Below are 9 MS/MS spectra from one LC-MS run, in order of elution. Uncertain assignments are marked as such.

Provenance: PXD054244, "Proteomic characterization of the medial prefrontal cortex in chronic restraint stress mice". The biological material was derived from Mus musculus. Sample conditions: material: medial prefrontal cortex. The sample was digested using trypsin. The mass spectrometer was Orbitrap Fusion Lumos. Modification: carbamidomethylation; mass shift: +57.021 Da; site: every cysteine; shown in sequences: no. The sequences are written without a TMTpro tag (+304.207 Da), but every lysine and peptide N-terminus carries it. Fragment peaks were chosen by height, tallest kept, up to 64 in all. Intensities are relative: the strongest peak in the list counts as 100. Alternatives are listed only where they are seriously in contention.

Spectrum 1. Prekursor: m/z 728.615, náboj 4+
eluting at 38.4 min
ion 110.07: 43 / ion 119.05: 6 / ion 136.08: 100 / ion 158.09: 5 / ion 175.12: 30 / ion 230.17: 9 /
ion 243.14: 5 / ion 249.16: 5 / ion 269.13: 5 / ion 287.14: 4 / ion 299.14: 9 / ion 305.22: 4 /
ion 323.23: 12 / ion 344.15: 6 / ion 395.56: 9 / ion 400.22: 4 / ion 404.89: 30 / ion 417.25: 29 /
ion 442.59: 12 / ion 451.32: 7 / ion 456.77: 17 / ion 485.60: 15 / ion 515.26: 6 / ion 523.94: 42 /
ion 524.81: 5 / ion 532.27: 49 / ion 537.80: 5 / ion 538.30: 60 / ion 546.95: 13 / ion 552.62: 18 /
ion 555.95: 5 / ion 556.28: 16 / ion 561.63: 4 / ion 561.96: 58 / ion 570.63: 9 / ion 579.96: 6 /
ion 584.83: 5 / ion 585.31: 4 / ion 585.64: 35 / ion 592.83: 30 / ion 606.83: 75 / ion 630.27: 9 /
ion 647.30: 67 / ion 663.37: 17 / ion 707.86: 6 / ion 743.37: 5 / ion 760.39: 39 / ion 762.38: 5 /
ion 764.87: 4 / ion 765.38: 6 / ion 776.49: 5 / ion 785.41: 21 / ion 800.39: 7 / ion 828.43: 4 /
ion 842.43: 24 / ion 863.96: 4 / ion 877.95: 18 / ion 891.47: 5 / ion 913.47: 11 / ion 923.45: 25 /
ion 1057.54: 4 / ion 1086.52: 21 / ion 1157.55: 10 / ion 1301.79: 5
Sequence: unknown

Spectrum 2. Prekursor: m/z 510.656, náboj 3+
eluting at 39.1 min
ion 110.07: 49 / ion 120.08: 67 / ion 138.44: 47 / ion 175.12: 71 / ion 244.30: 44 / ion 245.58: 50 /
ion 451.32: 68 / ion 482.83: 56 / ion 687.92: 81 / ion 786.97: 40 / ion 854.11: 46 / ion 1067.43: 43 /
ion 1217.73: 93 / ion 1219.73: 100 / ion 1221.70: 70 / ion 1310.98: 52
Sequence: no reliable match

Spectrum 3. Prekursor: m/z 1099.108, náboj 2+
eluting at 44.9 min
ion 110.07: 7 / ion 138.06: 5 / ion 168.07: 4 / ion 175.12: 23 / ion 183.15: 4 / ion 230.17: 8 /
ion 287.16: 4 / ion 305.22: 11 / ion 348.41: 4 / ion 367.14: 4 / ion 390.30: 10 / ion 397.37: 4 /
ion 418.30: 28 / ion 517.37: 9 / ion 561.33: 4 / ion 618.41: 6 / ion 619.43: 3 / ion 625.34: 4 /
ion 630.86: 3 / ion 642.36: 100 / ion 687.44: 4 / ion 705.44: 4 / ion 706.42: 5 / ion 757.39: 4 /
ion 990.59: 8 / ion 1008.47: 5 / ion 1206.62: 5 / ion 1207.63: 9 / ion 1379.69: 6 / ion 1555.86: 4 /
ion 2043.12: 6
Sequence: unknown

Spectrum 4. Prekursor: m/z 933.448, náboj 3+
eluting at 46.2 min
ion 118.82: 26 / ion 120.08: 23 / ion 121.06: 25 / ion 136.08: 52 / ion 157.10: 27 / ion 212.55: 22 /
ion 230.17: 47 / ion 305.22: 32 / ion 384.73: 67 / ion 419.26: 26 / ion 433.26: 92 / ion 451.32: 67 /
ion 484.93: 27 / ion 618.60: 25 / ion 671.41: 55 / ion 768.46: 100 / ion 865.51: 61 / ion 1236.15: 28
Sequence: unidentified

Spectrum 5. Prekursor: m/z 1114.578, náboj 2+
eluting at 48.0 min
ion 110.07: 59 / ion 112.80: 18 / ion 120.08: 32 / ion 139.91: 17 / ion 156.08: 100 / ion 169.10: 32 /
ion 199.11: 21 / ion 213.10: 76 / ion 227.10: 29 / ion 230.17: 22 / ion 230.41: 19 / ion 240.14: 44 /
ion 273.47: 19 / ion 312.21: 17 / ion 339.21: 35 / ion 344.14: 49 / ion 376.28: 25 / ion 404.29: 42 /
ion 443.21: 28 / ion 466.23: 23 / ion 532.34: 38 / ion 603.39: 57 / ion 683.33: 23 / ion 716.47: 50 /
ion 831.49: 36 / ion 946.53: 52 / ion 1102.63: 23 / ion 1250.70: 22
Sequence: unknown

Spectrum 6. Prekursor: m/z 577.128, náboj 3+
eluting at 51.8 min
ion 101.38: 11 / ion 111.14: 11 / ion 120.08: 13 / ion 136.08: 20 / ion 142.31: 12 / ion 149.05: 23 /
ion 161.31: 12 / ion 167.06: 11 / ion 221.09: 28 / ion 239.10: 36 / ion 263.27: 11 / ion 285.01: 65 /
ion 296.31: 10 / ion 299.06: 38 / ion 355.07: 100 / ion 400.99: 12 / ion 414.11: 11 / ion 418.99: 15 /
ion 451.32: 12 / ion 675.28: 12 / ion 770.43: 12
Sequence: unidentified

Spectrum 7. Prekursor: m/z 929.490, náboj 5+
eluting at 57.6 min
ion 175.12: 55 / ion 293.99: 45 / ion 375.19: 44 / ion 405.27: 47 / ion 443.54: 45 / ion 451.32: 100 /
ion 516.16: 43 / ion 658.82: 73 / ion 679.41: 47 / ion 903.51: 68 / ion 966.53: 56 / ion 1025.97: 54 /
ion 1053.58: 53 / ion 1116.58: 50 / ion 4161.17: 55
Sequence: no reliable match

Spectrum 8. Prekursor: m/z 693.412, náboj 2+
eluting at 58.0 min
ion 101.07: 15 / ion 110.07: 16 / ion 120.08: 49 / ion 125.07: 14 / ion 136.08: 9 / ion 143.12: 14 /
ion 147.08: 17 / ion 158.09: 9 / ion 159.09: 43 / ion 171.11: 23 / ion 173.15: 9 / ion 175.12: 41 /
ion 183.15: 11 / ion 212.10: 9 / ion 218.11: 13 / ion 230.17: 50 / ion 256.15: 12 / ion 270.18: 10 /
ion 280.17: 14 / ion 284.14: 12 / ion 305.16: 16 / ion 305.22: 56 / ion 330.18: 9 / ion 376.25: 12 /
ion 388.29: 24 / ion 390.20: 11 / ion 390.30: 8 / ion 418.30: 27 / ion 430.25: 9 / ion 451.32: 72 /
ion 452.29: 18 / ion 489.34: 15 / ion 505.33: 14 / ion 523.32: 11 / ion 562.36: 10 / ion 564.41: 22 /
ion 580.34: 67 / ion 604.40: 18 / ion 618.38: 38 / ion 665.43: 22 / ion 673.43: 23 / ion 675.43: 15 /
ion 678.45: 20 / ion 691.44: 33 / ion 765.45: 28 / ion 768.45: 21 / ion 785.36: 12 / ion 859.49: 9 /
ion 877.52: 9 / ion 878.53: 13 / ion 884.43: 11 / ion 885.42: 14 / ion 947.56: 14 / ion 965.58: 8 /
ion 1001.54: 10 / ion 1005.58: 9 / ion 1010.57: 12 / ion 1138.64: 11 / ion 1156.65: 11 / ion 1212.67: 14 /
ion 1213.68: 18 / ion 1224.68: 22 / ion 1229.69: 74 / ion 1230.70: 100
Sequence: AIEFLSVFR
Estimated confidence: 0.85
Ions assigned:
* 120.08 = Imm-F
* 158.09 = y1-NH3
* 175.12 = y1
* 305.16 = y2-NH3
* 305.22 = whole tag
* 376.25 = b1
* 390.20 = IEF internal
* 489.34 = b2
* 618.38 = b3
* 765.45 = b4
* 768.45 = y6
* 878.53 = b5
* 947.56 = b6-H2O
* 965.58 = b6
* 1010.57 = y8

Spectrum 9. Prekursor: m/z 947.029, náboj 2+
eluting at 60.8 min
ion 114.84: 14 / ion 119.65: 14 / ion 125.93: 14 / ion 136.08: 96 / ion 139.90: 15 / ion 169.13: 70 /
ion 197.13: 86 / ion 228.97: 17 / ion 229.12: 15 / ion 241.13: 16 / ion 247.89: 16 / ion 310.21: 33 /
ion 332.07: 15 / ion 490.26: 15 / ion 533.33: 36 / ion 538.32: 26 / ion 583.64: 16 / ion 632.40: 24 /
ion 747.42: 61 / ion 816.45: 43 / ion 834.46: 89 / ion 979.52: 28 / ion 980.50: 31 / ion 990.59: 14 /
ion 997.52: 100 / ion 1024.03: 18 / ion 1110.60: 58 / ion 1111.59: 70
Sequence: no reliable match